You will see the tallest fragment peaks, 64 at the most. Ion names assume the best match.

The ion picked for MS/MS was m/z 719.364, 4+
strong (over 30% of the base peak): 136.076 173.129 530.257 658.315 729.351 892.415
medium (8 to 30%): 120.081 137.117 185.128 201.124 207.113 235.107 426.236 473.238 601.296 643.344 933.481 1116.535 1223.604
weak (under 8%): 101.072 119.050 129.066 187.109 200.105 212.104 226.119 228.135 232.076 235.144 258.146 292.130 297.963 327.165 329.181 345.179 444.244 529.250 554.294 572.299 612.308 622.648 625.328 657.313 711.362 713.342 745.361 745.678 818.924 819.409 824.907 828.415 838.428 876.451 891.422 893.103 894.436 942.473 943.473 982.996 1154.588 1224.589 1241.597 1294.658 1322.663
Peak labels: 185.128: y1 +R(+10); 329.181: y3 +GS; 473.238: y5 +GS; 530.257: y6 +G; 601.296: y7 +A; 658.315: y8 +G; 729.351: y9 +A; 892.415: y10 +Y; 1116.535: y24++; 201.124: b2 +SL; 258.146: b3 +G; 345.179: b4 +S; 444.244: b5 +V; 572.299: b6 +Q; 643.344: b7 +A; 942.473: b20++; 327.165: b4-H2O; 426.236: b5-H2O; 554.294: b6-H2O; 625.328: b7-H2O; 818.924: b17-H2O++; 819.409: b17-NH3++; 933.481: b20-H2O++; 982.996: b21-H2O++; 173.129: a2; 129.066: int(GA); 187.109: int(SV); 200.105: int(QA); 207.113: int(YA-CO); 228.135: int(VQ); 235.107: int(YA); 292.130: int(YGA); 101.072: imm. Q; 136.076: imm. Y
Match: SLGSVQAPSYGAR(+10)PVSSAASVYAGAGGSGSR(+10)
Probability: 0.99
Other contenders: none in contention
Elemental formula: C108[13C]12H192N30[15N]8O43; Theoretical neutral mass: 2873.4171 Da; Explained intensity: 79%; Cleavages seen: 15 of 30; Source protein: Keratin, type I cytoskeletal 18 (KRT18, P05783); Measured neutral mass: 2873.427 Da; Order taken from the database: S1-L2, P8-S20, G27-S28, G29-S30

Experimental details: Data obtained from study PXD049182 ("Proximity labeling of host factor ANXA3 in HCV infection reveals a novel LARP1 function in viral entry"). Conditions of this sample: organism: Homo sapiens; hepatitis C virus; strain: Huh7.5; material: cell lysate streptavidin pull-down; extract: biotinylated proteins, streptavidin enrichment, in-gel trypsin digest. Digestion enzyme: trypsin. Which instrument and fragmentation? Q Exactive and HCD.